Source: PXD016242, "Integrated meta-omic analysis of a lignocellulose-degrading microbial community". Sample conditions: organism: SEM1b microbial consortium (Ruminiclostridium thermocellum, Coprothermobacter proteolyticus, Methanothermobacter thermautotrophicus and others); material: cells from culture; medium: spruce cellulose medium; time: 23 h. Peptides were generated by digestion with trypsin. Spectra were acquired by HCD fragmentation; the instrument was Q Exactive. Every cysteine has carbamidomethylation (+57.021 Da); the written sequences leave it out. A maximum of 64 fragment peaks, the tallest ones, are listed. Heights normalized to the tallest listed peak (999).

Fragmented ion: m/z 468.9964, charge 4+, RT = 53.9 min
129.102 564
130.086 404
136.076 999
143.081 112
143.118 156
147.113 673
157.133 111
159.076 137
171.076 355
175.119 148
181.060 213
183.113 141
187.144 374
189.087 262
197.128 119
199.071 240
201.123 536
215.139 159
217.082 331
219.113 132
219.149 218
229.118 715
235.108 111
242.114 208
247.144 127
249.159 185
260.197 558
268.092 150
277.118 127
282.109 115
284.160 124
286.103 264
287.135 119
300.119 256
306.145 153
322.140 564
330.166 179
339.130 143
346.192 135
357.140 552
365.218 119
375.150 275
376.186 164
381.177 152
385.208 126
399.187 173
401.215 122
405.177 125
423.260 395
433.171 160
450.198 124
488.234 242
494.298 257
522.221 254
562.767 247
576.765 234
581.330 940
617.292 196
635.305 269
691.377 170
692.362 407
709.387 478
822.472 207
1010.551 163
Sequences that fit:
  IDTSAFVESTLQSAYIK [near certain, 99%]
Mods: none; Mass error: +2.6 ppm; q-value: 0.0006; Residues whose order the peaks leave open: I1-D2, S4-A5, V7-E8, S9-T10
What each peak is: {"129.102": "y1-H2O", "130.086": "y1-NH3", "136.076": "imm(Y)", "147.113": "y1", "159.076": "int(SA)", "171.076": "int(TS-H2O)", "187.144": "int(TL-CO)", "189.087": "int(TS)", "197.128": "int(TL-H2O)", "199.071": "int(DT-H2O)", "201.123": "a2", "215.139": "int(TL)", "217.082": "int(DT)", "219.113": "int(AF)", "219.149": "int(FV-CO)", "229.118": "b2", "235.108": "int(AY)", "247.144": "int(FV)", "260.197": "y2", "287.135": "int(QSA)", "306.145": "int(SAF)", "322.140": "int(SAY)", "330.166": "b3", "346.192": "y6-H2O^2+", "375.150": "int(DTSA)", "376.186": "int(FVE)", "399.187": "b4-H2O", "423.260": "y3", "450.198": "int(QSAY)", "488.234": "b5", "494.298": "y4", "581.330": "y5", "617.292": "b6-H2O", "635.305": "b6", "691.377": "y6-H2O", "692.362": "y6-NH3", "709.387": "y6", "822.472": "y7", "1010.551": "y9"}